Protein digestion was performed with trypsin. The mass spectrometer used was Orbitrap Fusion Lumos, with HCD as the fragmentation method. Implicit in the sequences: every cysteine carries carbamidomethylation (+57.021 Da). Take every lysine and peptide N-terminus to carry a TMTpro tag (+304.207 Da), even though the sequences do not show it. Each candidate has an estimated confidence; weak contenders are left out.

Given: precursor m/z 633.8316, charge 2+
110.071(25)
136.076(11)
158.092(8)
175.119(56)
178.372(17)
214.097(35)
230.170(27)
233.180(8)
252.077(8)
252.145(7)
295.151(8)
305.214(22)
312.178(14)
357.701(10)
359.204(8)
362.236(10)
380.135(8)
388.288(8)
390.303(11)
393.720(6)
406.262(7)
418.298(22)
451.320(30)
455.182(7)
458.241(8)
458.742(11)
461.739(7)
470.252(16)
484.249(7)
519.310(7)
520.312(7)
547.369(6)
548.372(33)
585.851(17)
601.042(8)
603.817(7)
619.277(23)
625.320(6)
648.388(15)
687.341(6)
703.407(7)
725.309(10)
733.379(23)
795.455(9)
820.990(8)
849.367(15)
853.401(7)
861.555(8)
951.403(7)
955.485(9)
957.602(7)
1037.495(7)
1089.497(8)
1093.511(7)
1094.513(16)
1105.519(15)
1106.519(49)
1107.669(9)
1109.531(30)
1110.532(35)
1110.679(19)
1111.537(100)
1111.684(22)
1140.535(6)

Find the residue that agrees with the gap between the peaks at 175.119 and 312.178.
Observed difference: 137.059. Matching residue: histidine (H). Residue mass: 137.059.

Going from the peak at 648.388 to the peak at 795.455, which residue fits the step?
Gap of 147.067 observed, consistent with residue mass 147.068 for phenylalanine (F).

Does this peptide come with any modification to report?
No, nothing to report.

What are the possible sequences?
ITEFCHR [confident]

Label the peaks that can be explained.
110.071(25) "imm H"
136.076(11) "?"
158.092(8) "y1-NH3"
175.119(56) "y1"
178.372(17) "?"
214.097(35) "?"
230.170(27) "?"
233.180(8) "?"
252.077(8) "?"
252.145(7) "?"
295.151(8) "y2-NH3"
305.214(22) "whole tag"
312.178(14) "y2"
357.701(10) "?"
359.204(8) "?"
362.236(10) "?"
380.135(8) "?"
388.288(8) "?"
390.303(11) "a1"
393.720(6) "?"
406.262(7) "?"
418.298(22) "b1"
451.320(30) "?"
455.182(7) "y3-NH3"
458.241(8) "?"
458.742(11) "?"
461.739(7) "?"
470.252(16) "?"
484.249(7) "?"
519.310(7) "?"
520.312(7) "?"
547.369(6) "?"
548.372(33) "?"
585.851(17) "?"
601.042(8) "?"
603.817(7) "?"
619.277(23) "y4"
625.320(6) "precursor-NH3++"
648.388(15) "b3"
687.341(6) "?"
703.407(7) "?"
725.309(10) "?"
733.379(23) "?"
795.455(9) "b4"
820.990(8) "?"
849.367(15) "y6"
853.401(7) "?"
861.555(8) "?"
951.403(7) "?"
955.485(9) "b5"
957.602(7) "?"
1037.495(7) "?"
1089.497(8) "?"
1093.511(7) "?"
1094.513(16) "?"
1105.519(15) "?"
1106.519(49) "?"
1107.669(9) "?"
1109.531(30) "?"
1110.532(35) "?"
1110.679(19) "?"
1111.537(100) "?"
1111.684(22) "?"
1140.535(6) "?"

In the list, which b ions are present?
b1, b3, b4 and b5.

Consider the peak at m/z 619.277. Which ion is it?
That's y4 at m/z 619.277, in other words the last 4 residues (FCHR), charge 1+.